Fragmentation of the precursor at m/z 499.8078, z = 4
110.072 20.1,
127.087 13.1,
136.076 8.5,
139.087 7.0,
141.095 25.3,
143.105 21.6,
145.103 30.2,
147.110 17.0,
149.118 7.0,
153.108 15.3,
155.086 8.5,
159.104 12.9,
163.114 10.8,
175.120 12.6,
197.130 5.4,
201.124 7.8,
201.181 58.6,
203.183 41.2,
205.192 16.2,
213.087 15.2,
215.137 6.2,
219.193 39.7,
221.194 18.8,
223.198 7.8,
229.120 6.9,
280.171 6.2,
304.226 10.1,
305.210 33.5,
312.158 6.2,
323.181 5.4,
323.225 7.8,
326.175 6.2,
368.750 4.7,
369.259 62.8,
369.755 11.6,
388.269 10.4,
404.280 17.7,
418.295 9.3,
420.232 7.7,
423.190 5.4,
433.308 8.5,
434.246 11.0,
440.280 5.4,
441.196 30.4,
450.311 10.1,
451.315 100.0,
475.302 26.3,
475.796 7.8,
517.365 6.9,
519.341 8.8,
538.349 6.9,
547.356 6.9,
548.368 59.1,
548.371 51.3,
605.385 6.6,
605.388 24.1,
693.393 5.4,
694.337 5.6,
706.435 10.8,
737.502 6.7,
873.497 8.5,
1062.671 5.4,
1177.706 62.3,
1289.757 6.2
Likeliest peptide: (+304.21)-K(+304.21)PDIDITGPK(+304.21)
Match confidence: secure
Next best: none
PTMs: an iTRAQ 8-plex tag on the N-terminus, an iTRAQ 8-plex tag on K1 and an iTRAQ 8-plex tag on K10
Theoretical neutral mass: 1995.2133 Da
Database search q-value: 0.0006
Organism: Homo sapiens
Precursor neutral mass: 1995.202 Da
Interpreted peaks:
110.072 20.1 ?,
127.087 13.1 ?,
136.076 8.5 ?,
139.087 7.0 ?,
141.095 25.3 ?,
143.105 21.6 ?,
145.103 30.2 ?,
147.110 17.0 ?,
149.118 7.0 ?,
153.108 15.3 ?,
155.086 8.5 ?,
159.104 12.9 ?,
163.114 10.8 ?,
175.120 12.6 ?,
197.130 5.4 ?,
201.124 7.8 ?,
201.181 58.6 ?,
203.183 41.2 ?,
205.192 16.2 ?,
213.087 15.2 ?,
215.137 6.2 ?,
219.193 39.7 ?,
221.194 18.8 ?,
223.198 7.8 ?,
229.120 6.9 ?,
280.171 6.2 ?,
304.226 10.1 ?,
305.210 33.5 intact tag,
312.158 6.2 ?,
323.181 5.4 ?,
323.225 7.8 ?,
326.175 6.2 ?,
368.750 4.7 ?,
369.259 62.8 b1++,
369.755 11.6 ?,
388.269 10.4 ?,
404.280 17.7 ?,
418.295 9.3 ?,
420.232 7.7 ?,
423.190 5.4 ?,
433.308 8.5 y1-H2O,
434.246 11.0 ?,
440.280 5.4 ?,
441.196 30.4 PDID internal,
450.311 10.1 ?,
451.315 100.0 y1,
475.302 26.3 b3++,
475.796 7.8 ?,
517.365 6.9 ?,
519.341 8.8 ?,
538.349 6.9 ?,
547.356 6.9 ?,
548.368 59.1 ?,
548.371 51.3 y2,
605.385 6.6 ?,
605.388 24.1 y3,
693.393 5.4 ?,
694.337 5.6 ?,
706.435 10.8 y4,
737.502 6.7 b1,
873.497 8.5 ?,
1062.671 5.4 b4,
1177.706 62.3 b5,
1289.757 6.2 ?

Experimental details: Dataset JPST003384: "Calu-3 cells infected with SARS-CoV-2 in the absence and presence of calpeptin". Sample: Homo sapiens. Conditions of this sample: strain: Calu-3; material: cells. Enzyme used for proteolysis: trypsin. Spectra from TripleTOF 5600.